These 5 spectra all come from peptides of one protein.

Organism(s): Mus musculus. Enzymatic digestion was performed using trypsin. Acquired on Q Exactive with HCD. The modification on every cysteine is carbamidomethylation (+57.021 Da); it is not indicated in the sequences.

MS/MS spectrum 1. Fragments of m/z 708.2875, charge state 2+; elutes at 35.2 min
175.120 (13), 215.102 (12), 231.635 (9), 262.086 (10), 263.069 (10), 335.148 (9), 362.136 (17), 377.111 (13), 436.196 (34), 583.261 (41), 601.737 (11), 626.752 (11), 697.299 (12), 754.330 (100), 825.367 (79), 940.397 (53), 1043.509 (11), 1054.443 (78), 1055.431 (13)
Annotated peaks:
- y1, 175.120
- y2, 335.148
- y3, 436.196
- y4, 583.261
- y5, 697.299
- y6, 754.330
- y7, 825.367
- y8, 940.397
- y9, 1054.443
- b2, 215.102
- b3, 362.136
- int. M[Oxidation]N, 262.086
- int. DM[Oxidation], 263.069
- int. DM[Oxidation]N, 377.111
Plausible peptides:
1) VDM[Oxidation]NDAGNFTCR: almost certain, 99%

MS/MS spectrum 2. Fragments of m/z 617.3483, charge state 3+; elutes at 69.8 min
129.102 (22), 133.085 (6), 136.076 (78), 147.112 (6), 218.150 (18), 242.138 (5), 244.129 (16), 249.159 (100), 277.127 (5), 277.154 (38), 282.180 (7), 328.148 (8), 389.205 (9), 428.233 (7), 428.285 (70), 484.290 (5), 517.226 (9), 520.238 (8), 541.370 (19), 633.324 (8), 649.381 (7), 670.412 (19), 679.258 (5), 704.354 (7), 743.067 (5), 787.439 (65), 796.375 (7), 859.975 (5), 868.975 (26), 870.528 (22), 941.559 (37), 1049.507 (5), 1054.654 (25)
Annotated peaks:
- y1, 147.112
- y2, 218.150
- y4, 428.285
- y5, 541.370
- y6, 670.412
- y8, 870.528
- y9, 941.559
- y10, 1054.654
- y12^2, 649.381
- y14^2, 787.439
- y15^2, 868.975
- b2, 277.154
- b6, 796.375
- y1-H2O, 129.102
- y15-H2O^2, 859.975
- a2, 249.159
- int. DK, 244.129
- int. PLA, 282.180
- int. FEDK, 520.238
- Y immonium, 136.076
Plausible peptides:
1) IYFEDKIASLEIPLAK: almost certain, 99%

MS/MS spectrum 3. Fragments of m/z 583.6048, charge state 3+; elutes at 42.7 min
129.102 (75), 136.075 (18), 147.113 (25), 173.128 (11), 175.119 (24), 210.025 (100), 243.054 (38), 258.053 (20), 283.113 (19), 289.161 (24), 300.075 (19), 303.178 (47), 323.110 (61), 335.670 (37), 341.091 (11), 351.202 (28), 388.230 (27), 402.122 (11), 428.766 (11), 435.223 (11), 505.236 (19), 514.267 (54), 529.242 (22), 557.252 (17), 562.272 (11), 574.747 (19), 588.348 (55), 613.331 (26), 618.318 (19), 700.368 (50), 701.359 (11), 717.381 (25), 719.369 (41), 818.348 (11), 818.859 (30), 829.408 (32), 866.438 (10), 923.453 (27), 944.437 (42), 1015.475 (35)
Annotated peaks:
- y1, 147.113
- y3, 351.202
- y4, 514.267
- y5, 613.331
- y6, 700.368
- y7, 829.408
- y8, 944.437
- y9, 1015.475
- y14^2, 818.348
- y1-H2O, 129.102
- parent-CH4SO^3, 562.272
- Y immonium, 136.075
Plausible peptides:
1) IKNCAM[Oxidation]ADESVYGFK: almost certain, 99%

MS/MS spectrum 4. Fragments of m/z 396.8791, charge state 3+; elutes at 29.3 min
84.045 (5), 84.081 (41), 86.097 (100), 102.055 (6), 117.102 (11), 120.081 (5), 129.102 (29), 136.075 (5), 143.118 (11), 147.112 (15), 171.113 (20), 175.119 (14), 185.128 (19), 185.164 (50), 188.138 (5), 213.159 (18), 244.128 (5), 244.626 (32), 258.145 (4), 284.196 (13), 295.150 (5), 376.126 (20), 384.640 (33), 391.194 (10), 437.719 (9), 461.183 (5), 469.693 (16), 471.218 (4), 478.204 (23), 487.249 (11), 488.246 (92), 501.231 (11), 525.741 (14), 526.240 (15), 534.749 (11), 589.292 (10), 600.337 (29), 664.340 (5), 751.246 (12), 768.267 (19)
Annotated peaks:
- y1, 175.119
- y3, 391.194
- y4, 488.246
- y4^2, 244.626
- y5, 589.292
- y5^2, 295.150
- b2, 244.128
- b5, 487.249
- b6, 600.337
- y4-NH3, 471.218
- E-H2O immonium, 84.045
- K-NH3 immonium, 84.081
- L/I immonium, 86.097
- E immonium, 102.055
Plausible peptides:
1) KDGVSITPSER: almost certain, 99%

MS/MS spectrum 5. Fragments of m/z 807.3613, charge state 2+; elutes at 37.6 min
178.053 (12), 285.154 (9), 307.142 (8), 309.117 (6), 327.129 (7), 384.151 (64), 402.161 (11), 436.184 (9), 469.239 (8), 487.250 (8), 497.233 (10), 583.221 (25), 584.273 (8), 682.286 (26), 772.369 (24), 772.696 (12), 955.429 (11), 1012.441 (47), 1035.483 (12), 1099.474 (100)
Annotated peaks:
- y2, 307.142
- y3, 436.184
- y4, 583.221
- y5, 682.286
- y8, 955.429
- y9, 1012.441
- y10, 1099.474
- b4, 402.161
- b3-H2O, 327.129
- b4-H2O, 384.151
- b5-H2O, 497.233
- b6-H2O, 584.273
- int. NGL, 285.154
Plausible peptides:
1) ETNGLSGSSVVM[Oxidation]ECK: almost certain, 99%

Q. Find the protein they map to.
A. Titin (Ttn, A2ASS6).